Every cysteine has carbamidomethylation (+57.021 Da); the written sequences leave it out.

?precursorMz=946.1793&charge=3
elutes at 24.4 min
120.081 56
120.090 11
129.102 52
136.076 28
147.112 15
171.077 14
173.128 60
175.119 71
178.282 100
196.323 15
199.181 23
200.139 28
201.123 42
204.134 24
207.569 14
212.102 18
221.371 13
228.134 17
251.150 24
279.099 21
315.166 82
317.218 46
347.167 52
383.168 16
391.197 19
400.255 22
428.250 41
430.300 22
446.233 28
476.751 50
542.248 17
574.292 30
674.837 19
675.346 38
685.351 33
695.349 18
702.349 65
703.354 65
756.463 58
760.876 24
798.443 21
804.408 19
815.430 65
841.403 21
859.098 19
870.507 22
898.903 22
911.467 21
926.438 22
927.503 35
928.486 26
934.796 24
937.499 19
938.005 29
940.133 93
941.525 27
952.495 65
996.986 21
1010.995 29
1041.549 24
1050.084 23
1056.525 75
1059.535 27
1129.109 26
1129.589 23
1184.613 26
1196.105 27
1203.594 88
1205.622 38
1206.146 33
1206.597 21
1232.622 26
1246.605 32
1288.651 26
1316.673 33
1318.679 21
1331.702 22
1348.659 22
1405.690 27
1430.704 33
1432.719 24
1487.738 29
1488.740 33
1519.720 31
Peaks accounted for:
  147.112 y1
  204.134 y2
  317.218 y3
  430.300 y4
  756.463 y7
  870.507 y8
  941.525 y9
  1184.613 y11
  1331.702 y12
  1432.719 y13
  937.499 y17^2
  1050.084 y19^2
  201.123 b2
  315.166 b3
  428.250 b4
  129.102 y1-H2O
  928.486 y17-H2O^2
  1041.549 y19-NH3^2
  574.292 b5-NH3
  173.128 a2
  400.255 a4
  391.197 internal NIY
  120.081 imm F
  136.076 imm Y
  938.005 y17^2 M+1
Matches:
- TVNIYFPKKEALTFDQANPTQILGK | 0.99
Modifications: none
Formula: C131H206N32O38
Explained intensity: 30%
Bonds covered: 15 of 24
Source protein: Phospholipase A-2-activating protein (Plaa, P27612)
Organism: Mus musculus
Neutral mass: 2835.516 Da
Order not shown by the fragments: T1-V2, Y5-F6, P7-K8, K9-L12, D15-Q16, P19-Q21

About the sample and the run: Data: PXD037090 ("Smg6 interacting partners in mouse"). Sampled organism(s): Mus musculus. Sample conditions: material: chromatoid body from testis; genotype: control (Smg6 floxed, Ngn3-Cre negative); extract: DDX4 immunoprecipitation (chromatoid body isolation). The proteins underwent trypsin digestion. Acquisition: HCD on LTQ Orbitrap Elite.